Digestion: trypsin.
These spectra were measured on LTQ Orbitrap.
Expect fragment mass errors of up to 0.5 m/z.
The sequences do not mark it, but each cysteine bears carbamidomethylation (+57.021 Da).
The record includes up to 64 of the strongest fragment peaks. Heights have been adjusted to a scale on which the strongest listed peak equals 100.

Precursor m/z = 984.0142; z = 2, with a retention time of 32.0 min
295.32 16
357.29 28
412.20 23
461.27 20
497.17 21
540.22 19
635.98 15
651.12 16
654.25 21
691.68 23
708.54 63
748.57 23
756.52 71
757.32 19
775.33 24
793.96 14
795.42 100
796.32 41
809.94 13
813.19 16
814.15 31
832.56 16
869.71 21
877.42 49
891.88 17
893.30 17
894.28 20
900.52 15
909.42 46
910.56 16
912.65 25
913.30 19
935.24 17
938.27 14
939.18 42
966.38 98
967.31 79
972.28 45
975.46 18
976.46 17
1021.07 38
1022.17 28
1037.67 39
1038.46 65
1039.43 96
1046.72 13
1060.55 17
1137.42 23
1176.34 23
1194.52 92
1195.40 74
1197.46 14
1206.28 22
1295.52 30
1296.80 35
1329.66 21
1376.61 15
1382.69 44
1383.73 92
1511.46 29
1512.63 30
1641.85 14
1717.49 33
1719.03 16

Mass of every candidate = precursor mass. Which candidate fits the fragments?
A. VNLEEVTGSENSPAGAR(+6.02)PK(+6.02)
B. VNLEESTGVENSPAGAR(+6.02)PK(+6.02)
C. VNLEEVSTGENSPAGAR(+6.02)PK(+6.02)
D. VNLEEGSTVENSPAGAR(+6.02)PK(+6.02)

Option B, VNLEESTGVENSPAGAR(+6.02)PK(+6.02).

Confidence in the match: 99%
Marked peaks: {"y3": 412.20, "y5": 540.22, "b6-H2O": 654.25, "y14^2": 691.68, "y7": 708.54, "y15^2": 756.52, "y8": 795.42, "y8 isotope": 796.32, "b8-NH3": 813.19, "y17^2": 877.42, "y9": 909.42, "y9 isotope": 910.56, "y10": 1038.46, "y11": 1137.42, "y12": 1194.52, "y12 isotope": 1195.40, "y13": 1295.52, "y14": 1382.69}